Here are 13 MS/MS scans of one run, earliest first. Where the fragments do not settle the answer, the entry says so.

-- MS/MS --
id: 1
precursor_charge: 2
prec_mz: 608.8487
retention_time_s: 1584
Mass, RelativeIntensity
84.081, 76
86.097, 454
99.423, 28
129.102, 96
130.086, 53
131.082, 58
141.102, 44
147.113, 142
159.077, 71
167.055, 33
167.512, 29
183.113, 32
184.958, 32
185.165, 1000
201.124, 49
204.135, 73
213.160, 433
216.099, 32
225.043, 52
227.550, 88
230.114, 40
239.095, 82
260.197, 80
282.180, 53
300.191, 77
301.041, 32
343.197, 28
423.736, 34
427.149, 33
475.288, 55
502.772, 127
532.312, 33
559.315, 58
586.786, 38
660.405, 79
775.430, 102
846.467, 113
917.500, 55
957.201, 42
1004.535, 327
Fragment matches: 84.08 (imm. K-NH3), 86.10 (imm. L/I), 129.10 (y1-H2O), 130.09 (y1-NH3), 131.08 (internal-SA-CO), 147.11 (y1), 159.08 (internal-SA), 183.11 (internal-LS-H2O), 185.17 (a2), 201.12 (internal-LS), 213.16 (b2), 216.10 (internal-TN), 230.11 (internal-SAA), 260.20 (y2), 282.18 (b3-H2O), 300.19 (b3), 343.20 (internal-LSAA), 423.74 (y7++), 475.29 (y4), 502.77 (y9++), 559.32 (y10++), 660.41 (y5), 775.43 (y6), 846.47 (y7), 917.50 (y8), 1004.54 (y9)
Peptide matches:
#1 VLSAADK(+57.02)TNIK 70%
#2 something unlisted 30%
Measured neutral mass: 1215.683 Da

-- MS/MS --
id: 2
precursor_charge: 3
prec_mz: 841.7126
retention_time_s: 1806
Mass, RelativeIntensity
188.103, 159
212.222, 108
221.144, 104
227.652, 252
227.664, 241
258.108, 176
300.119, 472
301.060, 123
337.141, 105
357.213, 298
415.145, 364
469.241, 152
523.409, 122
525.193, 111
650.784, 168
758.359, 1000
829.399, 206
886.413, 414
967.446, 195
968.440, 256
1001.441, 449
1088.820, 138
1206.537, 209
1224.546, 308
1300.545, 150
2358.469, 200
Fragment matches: 258.11 (internal-P(+15.99)GS), 300.12 (internal-GEP(+15.99)), 758.36 (y7), 829.40 (y8), 886.41 (y9), 967.45 (b11), 1206.54 (b14-H2O), 1224.55 (b14)
Peptide matches:
#1 GDTGPAGPKGEP(+15.99)GSP(+15.99)GENGAP(+15.99)GQMGPR 35%
#2 something unlisted 65%
Measured neutral mass: 2522.116 Da

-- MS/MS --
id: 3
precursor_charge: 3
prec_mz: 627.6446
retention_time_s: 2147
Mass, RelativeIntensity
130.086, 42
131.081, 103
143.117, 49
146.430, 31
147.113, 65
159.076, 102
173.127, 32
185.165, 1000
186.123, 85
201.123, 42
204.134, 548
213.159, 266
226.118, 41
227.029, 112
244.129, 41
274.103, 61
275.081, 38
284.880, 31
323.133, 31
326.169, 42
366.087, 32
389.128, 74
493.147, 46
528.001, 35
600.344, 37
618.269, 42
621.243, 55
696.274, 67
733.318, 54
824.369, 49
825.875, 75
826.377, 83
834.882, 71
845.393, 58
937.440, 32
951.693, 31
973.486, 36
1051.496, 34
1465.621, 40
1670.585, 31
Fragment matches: 130.09 (y1-NH3), 131.08 (internal-SA-CO), 147.11 (y1), 159.08 (internal-SA), 173.13 (internal-LS-CO), 185.17 (a2), 186.12 (y2-H2O), 201.12 (internal-LS), 204.13 (y2), 213.16 (b2), 244.13 (internal-DK), 274.10 (internal-SAD), 275.08 (internal-NC(+57.02)), 389.13 (internal-SADD), 493.15 (internal-NC(+57.02)W(+31.99)), 621.24 (internal-KNC(+57.02)W(+31.99)), 696.27 (y5), 824.37 (y6), 825.88 (y14-H2O++), 826.38 (y14-NH3++), 834.88 (y14++), 1051.50 (y8)
Peptide matches:
#1 VLSADDKTNIKNC(+57.02)W(+31.99)GK 40%
#2 something unlisted 60%
Measured neutral mass: 1879.912 Da

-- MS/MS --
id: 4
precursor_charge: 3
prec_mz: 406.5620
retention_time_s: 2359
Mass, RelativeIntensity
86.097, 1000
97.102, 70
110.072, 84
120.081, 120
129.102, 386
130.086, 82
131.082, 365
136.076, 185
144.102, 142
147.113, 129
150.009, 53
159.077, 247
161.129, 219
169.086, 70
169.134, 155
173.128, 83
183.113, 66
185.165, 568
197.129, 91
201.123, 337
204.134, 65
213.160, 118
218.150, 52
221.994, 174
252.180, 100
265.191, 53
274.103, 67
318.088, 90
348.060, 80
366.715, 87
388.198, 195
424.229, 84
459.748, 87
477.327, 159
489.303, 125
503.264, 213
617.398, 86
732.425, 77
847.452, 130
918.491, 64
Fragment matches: no ion series assigned
Peptide matches: unknown
Measured neutral mass: 1216.664 Da

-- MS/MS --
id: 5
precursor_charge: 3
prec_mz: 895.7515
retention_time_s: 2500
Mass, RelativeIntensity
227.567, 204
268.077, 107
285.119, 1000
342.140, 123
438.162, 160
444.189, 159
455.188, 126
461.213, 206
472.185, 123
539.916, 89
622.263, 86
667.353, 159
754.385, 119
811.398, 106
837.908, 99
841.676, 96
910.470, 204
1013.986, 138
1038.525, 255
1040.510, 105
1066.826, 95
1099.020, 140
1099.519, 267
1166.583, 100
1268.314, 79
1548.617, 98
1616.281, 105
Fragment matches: 285.12 (internal-P(+15.99)GN), 342.14 (internal-GNP(+15.99)G), 455.19 (internal-P(+15.99)GNP(+15.99)G), 472.19 (b5-NH3), 667.35 (y7), 754.39 (y8), 811.40 (y9), 910.47 (y10), 1013.99 (y23++), 1038.53 (y12), 1099.02 (y25++), 1099.52 (y25++ isotope), 1166.58 (y13)
Peptide matches:
#1 GFP(+15.99)GNP(+15.99)GPP(+15.99)GSP(+15.99)GAAGHQGAVGSP(+15.99)GPAGPR 30%
#2 something unlisted 70%
Measured neutral mass: 2684.233 Da

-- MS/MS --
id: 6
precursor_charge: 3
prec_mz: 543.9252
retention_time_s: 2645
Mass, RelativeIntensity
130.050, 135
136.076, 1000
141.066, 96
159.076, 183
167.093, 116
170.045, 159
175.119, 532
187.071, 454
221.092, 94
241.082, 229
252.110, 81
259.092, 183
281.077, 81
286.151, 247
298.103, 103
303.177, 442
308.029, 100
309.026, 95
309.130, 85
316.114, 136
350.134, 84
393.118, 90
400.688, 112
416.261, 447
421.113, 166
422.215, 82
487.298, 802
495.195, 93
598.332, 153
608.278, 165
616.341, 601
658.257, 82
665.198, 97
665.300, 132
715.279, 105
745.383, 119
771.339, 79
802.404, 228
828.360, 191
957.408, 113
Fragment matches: 136.08 (imm. Y), 159.08 (internal-GE-CO), 175.12 (y1), 187.07 (internal-GE), 221.09 (internal-YG), 241.08 (internal-EE-H2O), 252.11 (internal-GGH), 259.09 (internal-EE), 286.15 (y2-NH3), 298.10 (internal-GEE-H2O), 303.18 (y2), 309.13 (internal-GGHG), 316.11 (internal-GEE), 350.13 (internal-GEY), 416.26 (y3), 422.22 (b4), 487.30 (y4), 598.33 (y5-H2O), 616.34 (y5), 665.30 (b7), 745.38 (y6), 802.40 (y7), 828.36 (b8)
Peptide matches:
#1 (+57.02)-IGGHGGEYGEEALQR 65%
#2 IGGH(+57.02)GGEYGEEALQR 5%
#3 something unlisted 30%
Measured neutral mass: 1628.754 Da

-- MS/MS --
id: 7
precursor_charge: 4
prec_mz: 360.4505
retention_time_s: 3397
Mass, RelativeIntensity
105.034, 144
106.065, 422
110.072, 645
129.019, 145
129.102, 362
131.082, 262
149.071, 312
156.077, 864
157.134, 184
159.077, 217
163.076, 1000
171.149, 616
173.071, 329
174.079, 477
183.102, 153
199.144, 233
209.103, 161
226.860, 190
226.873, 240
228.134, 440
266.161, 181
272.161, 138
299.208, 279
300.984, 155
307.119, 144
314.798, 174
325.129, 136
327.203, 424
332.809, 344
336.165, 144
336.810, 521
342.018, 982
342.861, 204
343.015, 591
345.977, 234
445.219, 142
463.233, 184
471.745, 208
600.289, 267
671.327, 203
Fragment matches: 110.07 (imm. H), 156.08 (y1), 171.15 (a2), 199.14 (b2), 228.13 (internal-VAG), 272.16 (internal-SAL), 299.21 (a4), 327.20 (b4), 336.17 (y5++), 445.22 (internal-H(+15.99)KY), 463.23 (y8-NH3++), 471.75 (y8++), 600.29 (y4), 671.33 (y5)
Peptide matches:
#1 VVAGVASALAH(+15.99)KYH 20%
#2 VVAGVASALAHKYH(+15.99) 10%
#3 something unlisted 70%
Measured neutral mass: 1437.773 Da

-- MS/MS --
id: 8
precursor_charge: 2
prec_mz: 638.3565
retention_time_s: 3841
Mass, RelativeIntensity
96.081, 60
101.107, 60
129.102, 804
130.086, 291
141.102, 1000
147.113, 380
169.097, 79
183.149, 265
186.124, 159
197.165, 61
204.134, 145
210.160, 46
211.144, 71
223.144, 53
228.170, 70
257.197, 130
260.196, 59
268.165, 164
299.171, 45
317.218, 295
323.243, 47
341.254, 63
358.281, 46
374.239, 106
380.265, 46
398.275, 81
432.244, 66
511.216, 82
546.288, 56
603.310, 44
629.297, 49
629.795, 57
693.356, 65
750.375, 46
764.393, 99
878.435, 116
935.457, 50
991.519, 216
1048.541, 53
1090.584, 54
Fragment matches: no ion series assigned
Peptide matches: no peptide assigned
Measured neutral mass: 1274.698 Da

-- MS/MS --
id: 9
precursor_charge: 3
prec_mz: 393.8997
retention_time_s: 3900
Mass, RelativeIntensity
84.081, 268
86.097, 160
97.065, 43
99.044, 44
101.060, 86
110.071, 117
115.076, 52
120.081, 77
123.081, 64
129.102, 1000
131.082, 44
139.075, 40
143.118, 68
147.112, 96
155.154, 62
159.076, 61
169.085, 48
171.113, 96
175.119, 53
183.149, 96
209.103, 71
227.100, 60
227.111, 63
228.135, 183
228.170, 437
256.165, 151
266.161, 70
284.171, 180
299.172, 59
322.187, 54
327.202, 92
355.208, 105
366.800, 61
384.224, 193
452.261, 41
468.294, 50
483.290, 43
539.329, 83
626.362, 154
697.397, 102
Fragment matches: 84.08 (imm. K-NH3), 86.10 (imm. L/I), 110.07 (imm. H), 129.10 (a1), 131.08 (internal-AS-CO), 143.12 (internal-VA-CO), 147.11 (y1), 159.08 (internal-AS), 171.11 (internal-VA), 209.10 (internal-AH), 228.14 (internal-VAG), 228.17 (a2), 256.17 (b2), 266.16 (y2-H2O), 284.17 (y2), 299.17 (internal-AGVA), 322.19 (internal-LAH), 327.20 (b3), 355.21 (y3), 384.22 (b4), 468.29 (y4), 483.29 (b5), 539.33 (y5), 626.36 (y6), 697.40 (y7)
Peptide matches:
#1 (+57.02)-VVAGVASALAHK 75%
#2 something unlisted 25%
Measured neutral mass: 1178.677 Da

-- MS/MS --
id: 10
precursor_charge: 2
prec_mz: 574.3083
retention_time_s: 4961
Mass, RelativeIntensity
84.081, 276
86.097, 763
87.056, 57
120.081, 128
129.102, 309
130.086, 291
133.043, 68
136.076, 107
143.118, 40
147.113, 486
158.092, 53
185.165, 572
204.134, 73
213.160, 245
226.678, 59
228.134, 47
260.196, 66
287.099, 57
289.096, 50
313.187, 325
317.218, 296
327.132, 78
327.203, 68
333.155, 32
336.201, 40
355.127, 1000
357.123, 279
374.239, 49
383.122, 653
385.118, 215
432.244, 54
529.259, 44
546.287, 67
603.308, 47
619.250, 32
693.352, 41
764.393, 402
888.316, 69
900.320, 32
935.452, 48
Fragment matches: no ion series assigned
Peptide matches: not identified
Measured neutral mass: 1146.602 Da

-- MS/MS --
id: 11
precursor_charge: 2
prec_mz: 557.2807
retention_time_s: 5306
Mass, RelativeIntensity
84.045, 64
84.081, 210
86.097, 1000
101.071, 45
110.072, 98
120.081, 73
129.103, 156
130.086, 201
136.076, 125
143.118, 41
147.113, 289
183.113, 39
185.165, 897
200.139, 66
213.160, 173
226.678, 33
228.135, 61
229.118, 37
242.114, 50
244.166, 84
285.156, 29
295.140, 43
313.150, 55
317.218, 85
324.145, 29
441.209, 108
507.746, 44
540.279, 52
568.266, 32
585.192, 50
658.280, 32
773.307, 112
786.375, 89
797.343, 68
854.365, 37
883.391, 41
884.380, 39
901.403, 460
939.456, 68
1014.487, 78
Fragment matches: 84.08 (imm. K-NH3), 86.10 (imm. L/I), 120.08 (imm. F), 129.10 (y1-H2O), 130.09 (y1-NH3), 147.11 (y1), 185.17 (a2), 200.14 (internal-IN-CO), 213.16 (b2), 228.14 (internal-IN), 317.22 (y3), 507.75 (y9++), 797.34 (b7), 854.37 (b8), 883.39 (y8-H2O), 884.38 (y8-NH3), 901.40 (y8), 1014.49 (y9)
Peptide matches:
#1 VINAFDDGLK, carrying a sodium ion in place of a proton (+21.982 Da) at an undetermined site 90%
Measured neutral mass: 1112.547 Da

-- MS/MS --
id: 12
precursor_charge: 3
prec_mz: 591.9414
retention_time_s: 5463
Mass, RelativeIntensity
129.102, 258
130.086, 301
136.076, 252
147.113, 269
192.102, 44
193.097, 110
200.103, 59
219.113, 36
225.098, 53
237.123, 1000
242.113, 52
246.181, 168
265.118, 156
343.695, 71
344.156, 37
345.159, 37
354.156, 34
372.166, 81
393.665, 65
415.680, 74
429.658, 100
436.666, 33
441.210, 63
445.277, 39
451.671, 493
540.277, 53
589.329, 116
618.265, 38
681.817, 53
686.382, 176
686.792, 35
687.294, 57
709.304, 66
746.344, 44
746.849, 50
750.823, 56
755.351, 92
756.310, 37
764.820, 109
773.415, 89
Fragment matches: 129.10 (y1-H2O), 130.09 (y1-NH3), 136.08 (imm. Y), 147.11 (y1), 200.10 (internal-AQ), 225.10 (internal-SH), 237.12 (a2), 242.11 (internal-SPG), 246.18 (y2), 265.12 (b2), 343.70 (y7++), 344.16 (internal-GSAQ), 354.16 (internal-FSH-H2O), 372.17 (internal-FSH), 441.21 (internal-PGSAQ), 445.28 (y4), 451.67 (b7++), 540.28 (internal-PGSAQV), 589.33 (y6), 618.27 (b5-H2O), 681.82 (y13++), 686.38 (y7), 746.34 (y14-H2O++), 746.85 (y14-H2O++ isotope), 755.35 (y14++), 756.31 (b14-NH3++), 764.82 (b14++), 773.42 (y8)
Peptide matches:
#1 TYFSHIDVSPGSAQVK plus a calcium ion in place of two protons (+37.947 Da), site not determined 90%
Measured neutral mass: 1772.802 Da

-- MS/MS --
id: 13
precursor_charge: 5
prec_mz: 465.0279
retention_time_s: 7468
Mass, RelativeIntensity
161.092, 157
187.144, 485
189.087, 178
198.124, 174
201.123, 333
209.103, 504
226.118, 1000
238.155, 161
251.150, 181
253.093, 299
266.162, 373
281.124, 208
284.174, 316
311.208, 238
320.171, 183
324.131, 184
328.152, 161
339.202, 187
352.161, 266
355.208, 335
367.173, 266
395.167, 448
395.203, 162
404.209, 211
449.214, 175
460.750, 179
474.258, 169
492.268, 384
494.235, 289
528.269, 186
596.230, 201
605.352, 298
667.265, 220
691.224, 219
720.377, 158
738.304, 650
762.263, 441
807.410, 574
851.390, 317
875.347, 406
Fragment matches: no ion series assigned
Peptide matches: unknown
Measured neutral mass: 2320.103 Da

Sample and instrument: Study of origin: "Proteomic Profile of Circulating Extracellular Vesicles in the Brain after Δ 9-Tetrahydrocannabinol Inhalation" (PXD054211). Sample from Rattus norvegicus. The study asks whether inhaled delta-9-tetrahydrocannabinol (THC) changes the protein cargo of extracellular vesicles circulating in rat cerebrospinal fluid. Male and female rats received acute (single 1 h session) or chronic (14 days) aerosolized THC or vehicle; CSF from 3 rats of the same sex and treatment was pooled per sample and EVs were analysed by label-free proteomics. Conditions of this sample: strain: Wistar; material: cerebrospinal fluid extracellular vesicles; extract: size-exclusion EV isolation, RIPA lysis, tryptic digest. Peptides were generated by digestion with trypsin. Acquired on Q Exactive HF-X.